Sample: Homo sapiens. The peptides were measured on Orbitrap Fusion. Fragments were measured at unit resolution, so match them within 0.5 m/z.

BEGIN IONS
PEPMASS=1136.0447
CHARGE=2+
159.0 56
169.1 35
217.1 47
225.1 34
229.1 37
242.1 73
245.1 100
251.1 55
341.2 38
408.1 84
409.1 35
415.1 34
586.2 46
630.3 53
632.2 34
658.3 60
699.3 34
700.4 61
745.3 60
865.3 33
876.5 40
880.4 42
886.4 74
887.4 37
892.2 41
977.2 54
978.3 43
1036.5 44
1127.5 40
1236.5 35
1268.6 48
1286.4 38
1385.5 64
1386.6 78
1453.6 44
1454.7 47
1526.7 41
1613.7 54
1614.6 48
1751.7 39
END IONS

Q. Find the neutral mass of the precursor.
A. M = (m/z − 1.00728) × 2 = 2270.075 Da.

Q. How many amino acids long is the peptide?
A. 18 residues in total.

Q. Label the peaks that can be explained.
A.
242.1 → y2 +SK(+8)
341.2 → y3 +V
586.2 → y5 +NM
700.4 → y6 +N
886.4 → y7 +W
1526.7 → y12
1613.7 → y13 +S
245.1 → b2 +LM
408.1 → b3 +Y
658.3 → b5 +IH
745.3 → b6 +S
1036.5 → b8 +YQ
1385.5 → b11 +SYV
1268.6 → b10-H2O
217.1 → a2
630.3 → a5
880.4 → a7
159.0 → imm. W
887.4 → y7 isotope
1614.6 → y13 isotope

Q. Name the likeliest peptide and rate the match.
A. LMYIHSYQSYVWNNMVSK(+8) (prob. 0.99)

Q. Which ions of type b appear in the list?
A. b2, b3, b5, b6, b8 and b11.

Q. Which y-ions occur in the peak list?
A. y2, y3, y5, y6, y7, y12 and y13.

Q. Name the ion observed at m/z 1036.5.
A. The peak at m/z 1036.5 belongs to b8, i.e. the first 8 residues (LMYIHSYQ), charge 1+.

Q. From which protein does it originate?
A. Pseudouridylate synthase 7 homolog (PUS7, Q96PZ0), residues 473 to 490.